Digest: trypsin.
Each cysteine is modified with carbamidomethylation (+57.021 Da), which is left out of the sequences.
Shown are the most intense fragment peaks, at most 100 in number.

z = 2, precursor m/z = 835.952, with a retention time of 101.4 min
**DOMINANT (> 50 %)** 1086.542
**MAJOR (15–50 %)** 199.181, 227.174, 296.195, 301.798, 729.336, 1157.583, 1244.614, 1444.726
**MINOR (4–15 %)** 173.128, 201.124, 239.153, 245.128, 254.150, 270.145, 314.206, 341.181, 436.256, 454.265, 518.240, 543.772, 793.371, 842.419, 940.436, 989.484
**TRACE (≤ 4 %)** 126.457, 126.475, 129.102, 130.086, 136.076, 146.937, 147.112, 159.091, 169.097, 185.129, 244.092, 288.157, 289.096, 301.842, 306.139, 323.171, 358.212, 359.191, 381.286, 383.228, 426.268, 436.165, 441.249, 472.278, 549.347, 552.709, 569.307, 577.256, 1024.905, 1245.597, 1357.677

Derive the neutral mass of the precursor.
The expression (m/z − 1.00728) × 2 evaluates to 1669.889 Da.

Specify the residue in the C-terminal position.
That is lysine (K).

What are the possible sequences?
ILSLSAPFICQFFK
Est. probability: 0.99

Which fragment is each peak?
1086.542 y8+ | 1244.614 y10+ | 1157.583 y9+ | 199.181 a2+ | 296.195 b3-H2O+ | 227.174 b2+ | 729.336 y5+ | 1444.726 y12+ | 314.206 b3+ | 543.772 y8++ | 842.419 y6+ | 201.124 int. LS | 270.145 int. SLS-H2O | 173.128 int. LS-CO | 793.371 int. PFICQF | 245.128 int. PF | 989.484 y7+ | 518.240 int. PFIC | 569.307 y4+ | 1357.677 y11+ | 289.096 int. CQ | 358.212 int. PFI | 441.249 y3+ | 436.165 int. CQF | 129.102 y1-H2O+ | 130.086 y1-NH3+ | 147.112 y1+ | 359.191 int. SLSA | 288.157 int. SLS | 169.097 int. AP

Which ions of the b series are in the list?
b2 and b3.